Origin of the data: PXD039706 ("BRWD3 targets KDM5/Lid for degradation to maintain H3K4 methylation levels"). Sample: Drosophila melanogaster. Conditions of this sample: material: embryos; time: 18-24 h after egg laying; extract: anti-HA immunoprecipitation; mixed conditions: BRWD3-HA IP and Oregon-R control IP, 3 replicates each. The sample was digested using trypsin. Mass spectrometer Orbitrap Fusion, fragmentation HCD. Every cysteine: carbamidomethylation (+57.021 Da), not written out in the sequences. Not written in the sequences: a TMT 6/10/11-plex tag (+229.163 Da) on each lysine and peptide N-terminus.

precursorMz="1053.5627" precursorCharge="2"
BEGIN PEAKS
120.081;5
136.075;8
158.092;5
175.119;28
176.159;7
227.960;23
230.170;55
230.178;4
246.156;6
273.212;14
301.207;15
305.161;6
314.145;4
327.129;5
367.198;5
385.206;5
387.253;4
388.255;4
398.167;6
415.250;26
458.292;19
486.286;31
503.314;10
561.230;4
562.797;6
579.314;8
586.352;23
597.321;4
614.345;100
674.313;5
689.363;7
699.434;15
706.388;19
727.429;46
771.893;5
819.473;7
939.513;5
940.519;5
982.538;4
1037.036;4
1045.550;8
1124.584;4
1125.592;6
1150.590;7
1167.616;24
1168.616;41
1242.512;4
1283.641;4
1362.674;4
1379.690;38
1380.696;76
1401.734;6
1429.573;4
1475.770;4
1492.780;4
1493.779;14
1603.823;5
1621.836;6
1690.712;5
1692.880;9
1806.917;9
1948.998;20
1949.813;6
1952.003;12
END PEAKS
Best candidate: ANAQIPDNAYLPTSVFR (confident, 99%)
Modified residues: only the fixed ones
Formula: C92[13C]4H149N24[15N]O28
Calculated mass: 2105.1108 Da
Share of listed intensity explained: 64%
Bonds covered: 10 of 16
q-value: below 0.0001
Neutral mass: 2105.111 Da
Fragment assignments: 175.119 y1 +R, 706.388 y6, 819.473 y7 +L, 982.538 y8 +Y, 1167.616 y10 +NA, 1379.690 y12 +PD, 1492.780 y13 +I, 301.207 b1 +A, 415.250 b2 +N, 486.286 b3 +A, 614.345 b4 +Q, 727.429 b5 +I, 939.513 b7 +PD, 1124.584 b9 +NA, 158.092 y1-NH3, 305.161 y2-NH3, 689.363 y6-NH3, 1150.590 y10-NH3, 1362.674 y12-NH3, 1603.823 y14-NH3, 597.321 b4-NH3, 273.212 a1, 387.253 a2, 458.292 a3, 586.352 a4, 699.434 a5, 314.145 int. NAQ, 327.129 int. PDN, 385.206 int. PTSV, 398.167 int. PDNA, 561.230 int. PDNAY, 674.313 int. PDNAYL, 120.081 immonium F, 136.075 immonium Y, 230.170 tag ion, 940.519 b7 M+1